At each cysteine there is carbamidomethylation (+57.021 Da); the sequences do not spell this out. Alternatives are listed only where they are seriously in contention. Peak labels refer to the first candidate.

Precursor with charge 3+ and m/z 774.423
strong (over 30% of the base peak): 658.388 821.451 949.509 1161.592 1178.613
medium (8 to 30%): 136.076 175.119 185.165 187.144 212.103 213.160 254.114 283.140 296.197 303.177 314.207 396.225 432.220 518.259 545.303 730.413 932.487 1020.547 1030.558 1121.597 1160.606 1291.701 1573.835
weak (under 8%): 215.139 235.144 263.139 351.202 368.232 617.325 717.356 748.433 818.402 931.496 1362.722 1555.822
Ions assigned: 136.076 imm(Y), 175.119 y1, 185.165 a2, 187.144 int TI-CO, 212.103 int PN, 213.160 b2, 215.139 int TI, 283.140 int PNA, 296.197 b3-H2O, 303.177 y2, 314.207 b3, 396.225 int PNAI, 432.220 y3, 545.303 y4, 658.388 y5, 730.413 b7-H2O, 821.451 y6, 931.496 y7-H2O, 932.487 y7-NH3, 949.509 y7, 1020.547 y8, 1030.558 b10, 1121.597 y9, 1160.606 y10-H2O, 1161.592 y10-NH3, 1178.613 y10, 1291.701 y11, 1555.822 y14-H2O, 1573.835 y14
Top hit: IVTITGYPNAIGTAQYLIEQR
ID confidence: almost certain
PTMs: none | Theoretical neutral mass: 2320.2427 Da | Intensity explained: 89% | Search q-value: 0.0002 | Protein's organism: Apis mellifera | Measured neutral mass: 2320.247 Da

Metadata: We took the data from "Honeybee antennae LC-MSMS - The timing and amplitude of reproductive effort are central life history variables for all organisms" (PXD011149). The sample originates from Apis mellifera. The study asks why honey bees selected for royal jelly production raise far more queens, focusing on sensory differences in nurse bees. Antennal proteomes of nurse bees from unselected Italian bees and royal jelly bees (3 colonies each) were compared by label-free quantification. Peptides were generated by digestion with trypsin. Instrument | Q Exactive.